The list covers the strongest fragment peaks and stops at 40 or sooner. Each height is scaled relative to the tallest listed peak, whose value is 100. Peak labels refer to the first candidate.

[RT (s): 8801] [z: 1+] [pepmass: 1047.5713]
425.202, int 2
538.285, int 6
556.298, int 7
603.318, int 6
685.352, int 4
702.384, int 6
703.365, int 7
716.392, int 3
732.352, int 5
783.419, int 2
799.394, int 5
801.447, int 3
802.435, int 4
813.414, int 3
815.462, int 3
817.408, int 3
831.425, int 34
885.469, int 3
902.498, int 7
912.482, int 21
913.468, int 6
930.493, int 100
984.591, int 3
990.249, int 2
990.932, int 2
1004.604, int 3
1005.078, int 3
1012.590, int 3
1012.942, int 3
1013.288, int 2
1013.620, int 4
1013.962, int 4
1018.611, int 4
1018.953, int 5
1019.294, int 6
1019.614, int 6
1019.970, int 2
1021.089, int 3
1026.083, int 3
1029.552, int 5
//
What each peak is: 556.30: b5, 703.37: b6 +F, 831.43: b7 +Q, 930.49: b8 +V, 702.38: y6-H2O, 801.45: y7-H2O, 802.44: y7-NH3, 425.20: b4-H2O, 538.29: b5-H2O, 685.35: b6-H2O, 813.41: b7-H2O, 912.48: b8-H2O, 913.47: b8-NH3, 902.50: a8, 1029.55: parent-H2O
Putative IDs:
* EVVDIFQVV - 0.99
Mods: none; Formula: C49H78N10O15; Precursor error: -0.8 ppm; Backbone bonds with an ion: 4 of 8; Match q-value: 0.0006; Source protein: Receptor-type tyrosine-protein phosphatase C (PTPRC, P08575); Taxon: Homo sapiens; Residues whose order the peaks leave open: E1-I5

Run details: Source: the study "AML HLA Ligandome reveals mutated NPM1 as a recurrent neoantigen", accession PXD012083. The sample is from Homo sapiens. Conditions of this sample: material: peripheral blood mononuclear cells; clinical group: acute myeloid leukemia; extract: HLA-bound peptides (immunoprecipitation). Which protease was used? None; the peptides were measured undigested. The method of fragmentation was CID.